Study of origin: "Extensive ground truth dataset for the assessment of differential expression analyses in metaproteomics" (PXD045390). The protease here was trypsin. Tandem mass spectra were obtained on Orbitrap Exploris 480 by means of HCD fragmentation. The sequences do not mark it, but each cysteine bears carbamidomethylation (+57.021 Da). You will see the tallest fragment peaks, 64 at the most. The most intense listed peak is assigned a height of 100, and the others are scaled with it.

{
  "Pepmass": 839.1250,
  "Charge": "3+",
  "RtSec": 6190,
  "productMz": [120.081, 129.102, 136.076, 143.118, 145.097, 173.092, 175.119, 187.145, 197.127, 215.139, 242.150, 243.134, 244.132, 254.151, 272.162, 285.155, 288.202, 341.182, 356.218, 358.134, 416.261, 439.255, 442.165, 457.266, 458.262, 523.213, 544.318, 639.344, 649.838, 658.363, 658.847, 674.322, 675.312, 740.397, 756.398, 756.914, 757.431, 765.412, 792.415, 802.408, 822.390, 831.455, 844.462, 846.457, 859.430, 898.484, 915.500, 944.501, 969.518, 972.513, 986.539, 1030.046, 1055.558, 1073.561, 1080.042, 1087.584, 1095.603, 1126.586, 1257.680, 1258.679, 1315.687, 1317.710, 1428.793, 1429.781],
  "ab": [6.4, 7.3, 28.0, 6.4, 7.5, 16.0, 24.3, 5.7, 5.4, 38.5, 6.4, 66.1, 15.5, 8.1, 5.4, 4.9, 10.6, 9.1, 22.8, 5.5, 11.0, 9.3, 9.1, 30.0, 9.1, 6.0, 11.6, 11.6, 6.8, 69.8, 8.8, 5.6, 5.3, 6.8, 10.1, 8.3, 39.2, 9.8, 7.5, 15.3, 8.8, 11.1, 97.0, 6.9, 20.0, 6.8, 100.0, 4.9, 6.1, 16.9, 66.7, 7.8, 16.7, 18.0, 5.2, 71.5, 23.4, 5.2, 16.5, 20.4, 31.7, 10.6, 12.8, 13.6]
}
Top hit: IELTPDKLNAYGITAASVNQQLR - 0.99
Modified residues: none
Theoretical neutral mass: 2514.3442 Da
Precursor neutral mass: 2514.353 Da
Identified fragments:
imm(Y)	136.076
internal-TA-CO	145.097
internal-TA	173.092
y1+	175.119
a2+	215.139
internal-QL	242.150
b2+	243.134
internal-GIT-H2O	254.151
internal-GIT	272.162
y2+	288.202
internal-PDK	341.182
b3+	356.218
y3+	416.261
b4-H2O+	439.255
b4+	457.266
y4+	544.318
internal-PDKLNA	639.344
b12-NH3++	649.838
y5+	658.363
y6-NH3+	740.397
y6+	757.431
b14++	765.412
b15-NH3++	792.415
y7+	844.462
y8+	915.500
y9-NH3+	969.518
y18-H2O++	972.513
y9+	986.539
y19++	1030.046
y10+	1087.584
b10+	1095.603
y12+	1257.680
y12+ isotope	1258.679
b12+	1315.687